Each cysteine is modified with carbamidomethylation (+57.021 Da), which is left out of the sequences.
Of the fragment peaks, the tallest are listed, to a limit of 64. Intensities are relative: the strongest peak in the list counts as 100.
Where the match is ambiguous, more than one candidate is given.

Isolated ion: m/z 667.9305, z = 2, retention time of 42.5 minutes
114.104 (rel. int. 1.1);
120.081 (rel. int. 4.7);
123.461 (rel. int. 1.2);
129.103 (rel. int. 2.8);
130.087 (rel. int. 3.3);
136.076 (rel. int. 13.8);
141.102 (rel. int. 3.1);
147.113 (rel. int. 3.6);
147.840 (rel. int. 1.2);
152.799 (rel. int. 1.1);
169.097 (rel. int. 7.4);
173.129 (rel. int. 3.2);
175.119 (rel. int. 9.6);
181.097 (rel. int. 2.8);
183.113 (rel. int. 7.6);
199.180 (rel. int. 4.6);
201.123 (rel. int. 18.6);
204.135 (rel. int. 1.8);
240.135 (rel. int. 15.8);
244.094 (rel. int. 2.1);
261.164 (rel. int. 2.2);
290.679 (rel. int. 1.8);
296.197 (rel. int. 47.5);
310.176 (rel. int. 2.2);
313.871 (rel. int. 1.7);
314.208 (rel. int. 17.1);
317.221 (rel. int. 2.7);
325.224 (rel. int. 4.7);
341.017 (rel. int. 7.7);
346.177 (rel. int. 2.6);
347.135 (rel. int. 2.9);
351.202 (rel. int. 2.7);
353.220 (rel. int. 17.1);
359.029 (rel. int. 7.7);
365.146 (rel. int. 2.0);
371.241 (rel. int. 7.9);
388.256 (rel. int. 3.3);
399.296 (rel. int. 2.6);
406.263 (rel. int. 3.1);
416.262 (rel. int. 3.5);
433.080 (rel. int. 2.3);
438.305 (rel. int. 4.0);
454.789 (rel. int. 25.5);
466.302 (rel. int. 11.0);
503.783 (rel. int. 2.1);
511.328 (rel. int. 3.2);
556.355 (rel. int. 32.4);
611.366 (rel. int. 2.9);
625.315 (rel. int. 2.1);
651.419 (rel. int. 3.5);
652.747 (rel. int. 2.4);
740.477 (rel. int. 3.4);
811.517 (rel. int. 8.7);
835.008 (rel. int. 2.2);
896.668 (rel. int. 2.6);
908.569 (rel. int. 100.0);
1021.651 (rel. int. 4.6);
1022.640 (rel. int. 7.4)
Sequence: LSILPAALGKPVR - 0.99
Theoretical neutral mass: 1333.8446 Da
Precursor mass error: +1.4 ppm
Share of listed intensity explained: 72%
Residues whose order the peaks leave open: L1-S2, A7-L8, G9-K10, P11-V12
Peak assignments:
114.104 (rel. int. 1.1) <n/a>;
120.081 (rel. int. 4.7) <n/a>;
123.461 (rel. int. 1.2) <n/a>;
129.103 (rel. int. 2.8) <n/a>;
130.087 (rel. int. 3.3) <n/a>;
136.076 (rel. int. 13.8) <n/a>;
141.102 (rel. int. 3.1) <internal-PA-CO>;
147.113 (rel. int. 3.6) <n/a>;
147.840 (rel. int. 1.2) <n/a>;
152.799 (rel. int. 1.1) <n/a>;
169.097 (rel. int. 7.4) <internal-PA>;
173.129 (rel. int. 3.2) <a2>;
175.119 (rel. int. 9.6) <y1>;
181.097 (rel. int. 2.8) <n/a>;
183.113 (rel. int. 7.6) <b2-H2O>;
199.180 (rel. int. 4.6) <n/a>;
201.123 (rel. int. 18.6) <b2>;
204.135 (rel. int. 1.8) <n/a>;
240.135 (rel. int. 15.8) <internal-PAA>;
244.094 (rel. int. 2.1) <n/a>;
261.164 (rel. int. 2.2) <n/a>;
290.679 (rel. int. 1.8) <n/a>;
296.197 (rel. int. 47.5) <b3-H2O>;
310.176 (rel. int. 2.2) <n/a>;
313.871 (rel. int. 1.7) <n/a>;
314.208 (rel. int. 17.1) <b3>;
317.221 (rel. int. 2.7) <n/a>;
325.224 (rel. int. 4.7) <internal-KPV>;
341.017 (rel. int. 7.7) <n/a>;
346.177 (rel. int. 2.6) <n/a>;
347.135 (rel. int. 2.9) <n/a>;
351.202 (rel. int. 2.7) <n/a>;
353.220 (rel. int. 17.1) <internal-LPAA>;
359.029 (rel. int. 7.7) <n/a>;
365.146 (rel. int. 2.0) <n/a>;
371.241 (rel. int. 7.9) <y3>;
388.256 (rel. int. 3.3) <n/a>;
399.296 (rel. int. 2.6) <n/a>;
406.263 (rel. int. 3.1) <y8++>;
416.262 (rel. int. 3.5) <n/a>;
433.080 (rel. int. 2.3) <n/a>;
438.305 (rel. int. 4.0) <n/a>;
454.789 (rel. int. 25.5) <y9++>;
466.302 (rel. int. 11.0) <n/a>;
503.783 (rel. int. 2.1) <n/a>;
511.328 (rel. int. 3.2) <y10++>;
556.355 (rel. int. 32.4) <y5>;
611.366 (rel. int. 2.9) <n/a>;
625.315 (rel. int. 2.1) <n/a>;
651.419 (rel. int. 3.5) <n/a>;
652.747 (rel. int. 2.4) <n/a>;
740.477 (rel. int. 3.4) <y7>;
811.517 (rel. int. 8.7) <y8>;
835.008 (rel. int. 2.2) <n/a>;
896.668 (rel. int. 2.6) <n/a>;
908.569 (rel. int. 100.0) <y9>;
1021.651 (rel. int. 4.6) <y10>;
1022.640 (rel. int. 7.4) <n/a>

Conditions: In terms of species, the sample is from Homo sapiens. Fragmentation = HCD.